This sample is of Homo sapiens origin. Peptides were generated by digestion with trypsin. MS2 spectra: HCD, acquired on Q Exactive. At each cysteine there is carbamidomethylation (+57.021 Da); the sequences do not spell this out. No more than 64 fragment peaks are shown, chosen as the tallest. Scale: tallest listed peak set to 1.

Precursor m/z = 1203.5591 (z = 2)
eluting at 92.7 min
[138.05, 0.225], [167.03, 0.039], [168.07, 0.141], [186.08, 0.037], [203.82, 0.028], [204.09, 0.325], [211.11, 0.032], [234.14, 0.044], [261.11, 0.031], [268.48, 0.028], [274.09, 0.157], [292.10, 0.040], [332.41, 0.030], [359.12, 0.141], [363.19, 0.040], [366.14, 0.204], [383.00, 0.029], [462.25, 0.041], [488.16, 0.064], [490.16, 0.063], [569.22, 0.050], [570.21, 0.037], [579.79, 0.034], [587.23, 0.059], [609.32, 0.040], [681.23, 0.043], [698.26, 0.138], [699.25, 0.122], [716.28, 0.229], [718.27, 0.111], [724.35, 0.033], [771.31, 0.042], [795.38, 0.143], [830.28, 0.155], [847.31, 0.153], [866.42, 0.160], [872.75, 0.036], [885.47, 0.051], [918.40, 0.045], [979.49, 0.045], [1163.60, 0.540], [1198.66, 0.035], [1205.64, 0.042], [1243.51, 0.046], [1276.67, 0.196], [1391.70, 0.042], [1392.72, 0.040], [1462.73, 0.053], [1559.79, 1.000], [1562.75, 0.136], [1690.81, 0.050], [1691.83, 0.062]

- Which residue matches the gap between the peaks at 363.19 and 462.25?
  A difference of 99.06 is observed; it matches valine (V), residue mass 99.07.

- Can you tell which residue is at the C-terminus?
  Lysine, K.

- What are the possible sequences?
  EVENDEMPADLPSLAADFVESK
Probability: 99%

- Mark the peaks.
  {"211.11": "b2-H2O+", "234.14": "y2+", "359.12": "END internal", "363.19": "y3+", "462.25": "y4+", "488.16": "ENDE internal", "490.16": "NDEM internal", "569.22": "b5-H2O+", "570.21": "b5-NH3+", "587.23": "b5+", "609.32": "y5+", "698.26": "b6-H2O+", "699.25": "b6-NH3+", "716.28": "b6+", "724.35": "y6+", "795.38": "y7+", "830.28": "b7-NH3+", "847.31": "b7+", "866.42": "y8+", "979.49": "y9+", "1163.60": "y11+", "1243.51": "b11+", "1276.67": "y12+", "1391.70": "y13+", "1462.73": "y14+", "1559.79": "y15+", "1690.81": "y16+"}